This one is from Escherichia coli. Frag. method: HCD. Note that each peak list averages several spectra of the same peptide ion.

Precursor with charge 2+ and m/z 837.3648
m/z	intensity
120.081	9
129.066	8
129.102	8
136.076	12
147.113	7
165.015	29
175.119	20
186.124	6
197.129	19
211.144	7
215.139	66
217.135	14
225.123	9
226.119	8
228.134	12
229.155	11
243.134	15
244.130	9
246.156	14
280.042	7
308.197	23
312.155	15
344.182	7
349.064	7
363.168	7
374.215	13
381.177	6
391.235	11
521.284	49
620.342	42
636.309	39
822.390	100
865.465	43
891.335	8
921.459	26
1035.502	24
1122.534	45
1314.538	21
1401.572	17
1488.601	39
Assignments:
175.12: y1
246.16: y2
374.22: y3
521.28: y4
636.31: y5
822.39: y6
921.46: y7
1035.50: y8
1122.53: y9
243.13: b2
225.12: b2-18
312.16: b3-18
215.14: a2
120.08: imm(F)
Rank 1: EISSC[Dioxidation]SNVWDFQAR 99%
Mods: dioxidation on C5 | Theoretical neutral mass: 1672.7151 Da | Explained intensity: 53% | Bond coverage: 10 of 13 | From protein: Serine--tRNA ligase (serS, P0A8L1) | Residues: 355-368 | Residues whose order the peaks leave open: E1-I2, S3-C5